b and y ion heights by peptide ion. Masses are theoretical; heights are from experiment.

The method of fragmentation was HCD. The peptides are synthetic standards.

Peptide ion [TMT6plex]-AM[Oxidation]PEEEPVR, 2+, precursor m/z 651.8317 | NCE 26
175.12	384	y1
301.21	230	b1
371.24	999	y3
448.24	307	b2
500.28	845	y4
629.33	615	y5
674.34	307	b4
803.38	615	b5
855.42	307	y7
932.42	768	b6
1002.46	154	y8
1128.54	230	b8

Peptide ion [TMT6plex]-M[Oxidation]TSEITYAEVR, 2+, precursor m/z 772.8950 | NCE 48
175.12	999	y1
274.19	979	y2
377.21	30	b1
403.23	70	y3
474.27	70	y4
565.29	30	b3
637.33	130	y5
694.33	120	b4
738.38	80	y6
807.41	50	b5
851.46	110	y7
908.46	30	b6
980.50	60	y8
1067.54	330	y9
1168.58	50	y10

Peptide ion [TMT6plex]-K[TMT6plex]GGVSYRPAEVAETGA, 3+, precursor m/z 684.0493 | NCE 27
147.08	463	y2
248.12	682	y3
294.22	49	b1²⁺
351.24	49	b3²⁺
377.17	73	y4
400.77	98	b4²⁺
444.29	49	b5²⁺
448.20	24	y5
603.87	122	b7²⁺
752.44	171	b10²⁺
801.97	219	b11²⁺
837.49	366	b12²⁺
902.01	999	b13²⁺
952.54	268	b14²⁺
981.05	24	b15²⁺

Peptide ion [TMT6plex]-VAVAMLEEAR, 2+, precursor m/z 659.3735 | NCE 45
175.12	849	y1
246.16	999	y2
329.24	589	b1
375.20	240	y3
400.28	629	b2
499.34	450	b3
504.24	50	y4
570.38	719	b4
617.33	50	y5
701.42	380	b5
748.37	40	y6
814.51	90	b6
819.40	70	y7
918.47	40	y8
943.55	40	b7
989.51	120	y9

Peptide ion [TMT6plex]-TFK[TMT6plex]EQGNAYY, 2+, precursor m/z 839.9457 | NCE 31
182.08	10	y1
331.22	80	b1
345.14	40	y2
478.29	40	b2
546.83	150	b5²⁺
575.34	110	b6²⁺
632.36	999	b7²⁺
667.88	889	b8²⁺
749.41	450	b9²⁺
835.54	60	b3
964.59	60	b4
1092.65	60	b5
1149.67	60	b6
1201.61	40	y8
1263.71	80	b7
1334.75	40	b8
1348.67	70	y9